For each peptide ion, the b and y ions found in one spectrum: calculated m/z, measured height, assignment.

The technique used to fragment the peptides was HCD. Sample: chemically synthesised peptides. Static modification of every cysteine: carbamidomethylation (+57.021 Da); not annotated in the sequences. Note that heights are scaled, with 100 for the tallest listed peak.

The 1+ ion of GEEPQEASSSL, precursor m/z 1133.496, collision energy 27
1. 187.071[3] b2
2. 316.114[4] b3
3. 541.225[7] b5
4. 593.278[8] y6
5. 670.268[27] b6
6. 741.305[56] b7
7. 818.389[100] y8
8. 828.337[32] b8
9. 915.369[19] b9
10. 947.432[8] y9
11. 1002.401[16] b10

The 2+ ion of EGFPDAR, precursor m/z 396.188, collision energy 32
1. 175.119[17] y1
2. 187.071[15] b2
3. 229.622[78] y4(2+)
4. 246.156[100] y2
5. 361.183[38] y3
6. 458.236[71] y4
7. 605.304[5] y5
8. 662.326[8] y6

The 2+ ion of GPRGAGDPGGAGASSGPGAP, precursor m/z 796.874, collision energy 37
1. 116.071[12] y1
2. 155.081[19] b2
3. 187.108[6] y2
4. 244.129[5] y3
5. 311.183[4] b3
6. 341.182[11] y4
7. 368.204[1] b4
8. 398.203[2] y5
9. 411.696[4] b10(2+)
10. 447.215[7] b11(2+)
11. 475.726[16] b12(2+)
12. 496.263[2] b6
13. 511.244[7] b13(2+)
14. 554.760[2] b14(2+)
15. 598.276[2] b15(2+)
16. 611.290[100] b7
17. 626.787[4] b16(2+)
18. 675.313[2] b17(2+)
19. 703.824[4] b18(2+)
20. 708.342[2] b8
21. 739.343[4] b19(2+)
22. 765.364[5] b9
23. 822.385[5] b10
24. 893.422[11] b11
25. 950.444[5] b12
26. 982.459[1] y13
27. 1021.481[9] b13
28. 1108.513[4] b14
29. 1195.545[6] b15
30. 1252.567[11] b16
31. 1406.641[1] b18

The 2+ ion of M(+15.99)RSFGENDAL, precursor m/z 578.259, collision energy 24
1. 132.102[8] y1
2. 203.139[11] y2
3. 298.136[1] b5(2+)
4. 304.144[3] b2
5. 318.166[2] y3
6. 362.658[2] b6(2+)
7. 391.176[2] b3
8. 419.679[6] b7(2+)
9. 432.209[2] y4
10. 477.193[100] b8(2+)
11. 512.711[33] b9(2+)
12. 538.244[8] b4
13. 561.251[1] y5
14. 595.266[4] b5
15. 618.273[1] y6
16. 724.308[12] b6
17. 765.341[1] y7
18. 838.351[6] b7
19. 852.373[1] y8
20. 953.378[18] b8
21. 1024.415[12] b9

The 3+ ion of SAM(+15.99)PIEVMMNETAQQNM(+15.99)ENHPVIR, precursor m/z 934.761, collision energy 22
1. 159.076[3] b2
2. 175.119[3] y1
3. 288.203[1] y2
4. 306.112[21] b3
5. 403.165[1] b4
6. 484.324[7] y4
7. 516.249[8] b5
8. 621.383[1] y5
9. 645.291[6] b6
10. 726.854[1] y12(2+)
11. 735.426[1] y6
12. 744.360[4] b7
13. 777.378[3] y13(2+)
14. 841.899[2] y14(2+)
15. 875.400[1] b8
16. 898.921[5] y15(2+)
17. 964.441[10] y16(2+)
18. 1006.441[1] b9
19. 1029.961[21] y17(2+)
20. 1079.495[15] y18(2+)
21. 1125.547[1] y9
22. 1144.017[20] y19(2+)
23. 1200.559[4] y20(2+)
24. 1249.085[100] y21(2+)
25. 1253.606[1] y10
26. 1322.603[2] y22(2+)

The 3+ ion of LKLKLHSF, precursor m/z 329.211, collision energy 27
1. 166.086[100] y1
2. 242.186[13] b2
3. 253.118[22] y2
4. 355.270[9] b3
5. 372.724[14] y6(2+)
6. 390.177[19] y3
7. 436.771[28] y7(2+)
8. 503.261[16] y4
9. 631.356[16] y5
10. 744.440[10] y6

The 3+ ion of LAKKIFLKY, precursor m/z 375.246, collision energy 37
1. 182.081[49] y1
2. 185.128[11] b2
3. 310.176[100] y2
4. 313.223[7] b3
5. 423.260[17] y3
6. 441.318[33] b4
7. 470.305[3] y7(2+)
8. 505.823[2] y8(2+)
9. 554.402[7] b5
10. 570.329[18] y4
11. 683.413[12] y5
12. 701.471[21] b6
13. 811.508[15] y6
14. 939.603[2] y7

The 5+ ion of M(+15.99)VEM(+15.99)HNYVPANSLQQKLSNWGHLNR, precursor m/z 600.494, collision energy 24
1. 175.119[1] y1
2. 247.111[2] b2
3. 270.156[1] y4(2+)
4. 289.162[1] y2
5. 298.667[1] y5(2+)
6. 376.154[1] b3
7. 387.649[3] b6(2+)
8. 391.706[1] y6(2+)
9. 402.246[1] y3
10. 448.728[1] y7(2+)
11. 469.181[20] b7(2+)
12. 494.264[1] y12(3+)
13. 518.715[8] b8(2+)
14. 539.305[1] y4
15. 548.786[1] y9(2+)
16. 560.969[1] y14(3+)
17. 596.326[3] y5
18. 598.983[3] y15(3+)
19. 612.833[1] y10(2+)
20. 622.662[3] y16(3+)
21. 655.013[100] y17(3+)
22. 676.863[1] y11(2+)
23. 688.036[4] y18(3+)
24. 740.892[2] y12(2+)
25. 742.391[1] y19(3+)
26. 774.291[1] b6
27. 782.406[1] y6
28. 797.434[1] y13(2+)
29. 840.950[1] y14(2+)
30. 896.449[1] y7
31. 897.972[3] y15(2+)
32. 933.490[1] y16(2+)
33. 937.354[6] b7
34. 982.016[1] y17(2+)
35. 983.481[1] y8
36. 1036.423[3] b8

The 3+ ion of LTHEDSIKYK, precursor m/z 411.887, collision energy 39
1. 147.113[80] y1
2. 215.139[6] b2
3. 310.176[100] y2
4. 319.697[6] y5(2+)
5. 352.198[17] b3
6. 438.271[56] y3
7. 481.241[5] b4
8. 510.261[23] y8(2+)
9. 551.355[7] y4
10. 596.267[6] b5
11. 638.387[8] y5
12. 683.299[12] b6
13. 753.414[11] y6
14. 882.457[17] y7